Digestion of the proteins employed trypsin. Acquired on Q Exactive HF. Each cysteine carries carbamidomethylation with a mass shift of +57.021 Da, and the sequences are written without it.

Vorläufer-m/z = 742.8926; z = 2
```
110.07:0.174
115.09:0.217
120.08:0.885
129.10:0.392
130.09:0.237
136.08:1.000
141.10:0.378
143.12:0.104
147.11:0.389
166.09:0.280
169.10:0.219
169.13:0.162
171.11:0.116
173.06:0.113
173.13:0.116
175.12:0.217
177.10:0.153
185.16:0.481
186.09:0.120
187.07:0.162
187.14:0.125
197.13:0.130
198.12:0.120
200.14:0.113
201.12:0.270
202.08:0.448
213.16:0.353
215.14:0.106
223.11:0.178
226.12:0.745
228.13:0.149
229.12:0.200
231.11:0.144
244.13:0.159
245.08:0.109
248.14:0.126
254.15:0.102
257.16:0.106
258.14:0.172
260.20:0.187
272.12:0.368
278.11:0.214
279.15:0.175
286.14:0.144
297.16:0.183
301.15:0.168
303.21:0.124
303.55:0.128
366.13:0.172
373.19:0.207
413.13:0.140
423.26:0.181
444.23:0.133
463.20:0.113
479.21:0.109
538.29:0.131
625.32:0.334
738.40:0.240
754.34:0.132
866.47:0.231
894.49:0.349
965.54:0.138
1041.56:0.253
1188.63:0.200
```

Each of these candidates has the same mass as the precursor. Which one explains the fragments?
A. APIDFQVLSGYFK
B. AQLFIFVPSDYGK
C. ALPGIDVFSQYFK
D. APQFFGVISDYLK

Answer D: APQFFGVISDYLK. Ion types: b and y; matched: 2 for A, 1 for B, 1 for C and 12 for D.

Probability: 99%
Assignments: imm Y at 136.08, imm F at 120.08, y1-H2O at 129.10, y1 at 147.11, a2 at 141.10, y8 at 894.49, y5 at 625.32, y9 at 1041.56, y6 at 738.40, y1-NH3 at 130.09, b2 at 169.10, int(PQF) at 373.19, y10 at 1188.63, y2 at 260.20, b3 at 297.16, y3 at 423.26, b3-H2O at 279.15, int(SDY) at 366.13, b4 at 444.23, y4 at 538.29, int(ISDY) at 479.21